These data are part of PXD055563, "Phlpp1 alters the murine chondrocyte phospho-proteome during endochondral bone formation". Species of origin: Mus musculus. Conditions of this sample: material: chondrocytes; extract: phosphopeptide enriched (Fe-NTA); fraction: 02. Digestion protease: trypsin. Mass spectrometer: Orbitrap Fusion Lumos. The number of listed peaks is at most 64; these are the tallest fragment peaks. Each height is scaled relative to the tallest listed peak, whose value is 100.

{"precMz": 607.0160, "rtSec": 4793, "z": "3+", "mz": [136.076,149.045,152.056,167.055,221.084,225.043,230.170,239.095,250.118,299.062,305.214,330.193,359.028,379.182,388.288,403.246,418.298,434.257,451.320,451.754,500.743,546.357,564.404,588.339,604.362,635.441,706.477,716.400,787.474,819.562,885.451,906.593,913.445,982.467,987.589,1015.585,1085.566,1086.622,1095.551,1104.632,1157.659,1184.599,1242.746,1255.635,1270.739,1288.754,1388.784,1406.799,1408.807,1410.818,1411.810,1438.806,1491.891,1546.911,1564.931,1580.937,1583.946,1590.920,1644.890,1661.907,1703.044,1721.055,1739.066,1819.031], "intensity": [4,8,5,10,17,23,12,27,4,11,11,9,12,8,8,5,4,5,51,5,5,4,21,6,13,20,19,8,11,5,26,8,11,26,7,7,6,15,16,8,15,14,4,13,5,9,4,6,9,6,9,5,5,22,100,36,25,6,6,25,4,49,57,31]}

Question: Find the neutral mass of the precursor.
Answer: By the relation M = (m/z − 1.00728) × 3, M is 1818.026 Da.

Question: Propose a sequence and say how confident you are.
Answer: [TMTpro]-ERS[Phospho]GVSLAALK[TMTpro] - 0.99

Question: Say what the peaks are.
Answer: 305.214 = intact tag; 330.193 = b3-98^2+; 379.182 = b3^2+; 434.257 = b1; 451.320 = y1; 451.754 = b6-98^2+; 500.743 = b6^2+; 564.404 = y2; 635.441 = y3; 706.477 = y4; 716.400 = b4-98; 819.562 = y5; 885.451 = a5; 906.593 = y6; 913.445 = b5; 982.467 = b6-18; 1015.585 = b7-98; 1086.622 = b8-98; 1095.551 = b7-18; 1157.659 = b9-98; 1184.599 = b8; 1255.635 = b9; 1270.739 = b10-98; 1819.031 = parent